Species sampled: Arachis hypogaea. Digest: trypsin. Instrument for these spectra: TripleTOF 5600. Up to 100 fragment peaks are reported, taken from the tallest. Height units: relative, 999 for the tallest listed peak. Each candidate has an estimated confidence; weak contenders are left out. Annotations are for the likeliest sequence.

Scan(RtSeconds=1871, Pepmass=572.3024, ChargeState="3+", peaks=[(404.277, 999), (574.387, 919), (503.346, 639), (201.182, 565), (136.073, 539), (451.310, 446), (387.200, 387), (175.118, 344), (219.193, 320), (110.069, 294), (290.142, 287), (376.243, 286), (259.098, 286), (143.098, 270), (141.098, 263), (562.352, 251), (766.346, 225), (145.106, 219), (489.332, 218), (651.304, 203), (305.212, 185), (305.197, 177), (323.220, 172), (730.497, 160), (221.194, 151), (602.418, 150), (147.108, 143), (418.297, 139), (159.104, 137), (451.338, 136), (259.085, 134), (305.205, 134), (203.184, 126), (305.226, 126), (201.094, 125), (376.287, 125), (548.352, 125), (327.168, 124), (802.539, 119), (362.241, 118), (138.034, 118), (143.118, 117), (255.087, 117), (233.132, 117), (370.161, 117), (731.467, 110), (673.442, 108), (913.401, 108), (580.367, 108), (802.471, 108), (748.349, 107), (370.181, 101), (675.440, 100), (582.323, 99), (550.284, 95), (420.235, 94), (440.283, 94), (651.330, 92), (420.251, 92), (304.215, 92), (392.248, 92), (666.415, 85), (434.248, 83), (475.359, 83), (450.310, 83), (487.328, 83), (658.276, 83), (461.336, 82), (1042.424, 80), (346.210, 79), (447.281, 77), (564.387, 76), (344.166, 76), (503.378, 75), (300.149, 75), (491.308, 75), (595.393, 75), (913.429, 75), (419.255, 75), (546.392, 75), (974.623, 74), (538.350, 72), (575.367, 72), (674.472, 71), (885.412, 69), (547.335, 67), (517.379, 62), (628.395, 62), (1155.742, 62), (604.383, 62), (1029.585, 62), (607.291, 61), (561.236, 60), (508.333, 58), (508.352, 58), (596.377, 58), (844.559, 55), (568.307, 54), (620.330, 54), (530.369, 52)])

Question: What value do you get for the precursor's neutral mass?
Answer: 1713.885 Da, which is the difference m/z − 1.00728 multiplied by 3.

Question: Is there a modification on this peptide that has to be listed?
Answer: Yes, the peptide has an iTRAQ 8-plex tag on the N-terminus and deamidation on N11.

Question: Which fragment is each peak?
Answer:
ion	m/z
imm(Y)	136.073
y1	175.118
y2	290.142
intact tag	305.212
a1	376.287
y3	387.200
b1	404.277
a2	475.359
b2	503.346
a3	546.392
b3	574.387
y5	651.304
b4	673.442
y6	766.346
y7	913.401
y8	1042.424

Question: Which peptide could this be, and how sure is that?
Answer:
#1 [+304.2054]-VVAVEFDTYPN[+0.9840]R 0.98

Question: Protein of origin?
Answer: Legume lectin domain-containing protein (Ahy_A07g036504, A0A445CGB9), residues 122 to 133 (not unique: other genes encoding it, 1).

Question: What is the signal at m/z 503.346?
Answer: The peak at m/z 503.346 is b2: the first 2 residues (VV), charge 1+.

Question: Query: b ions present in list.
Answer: b1, b2, b3 and b4.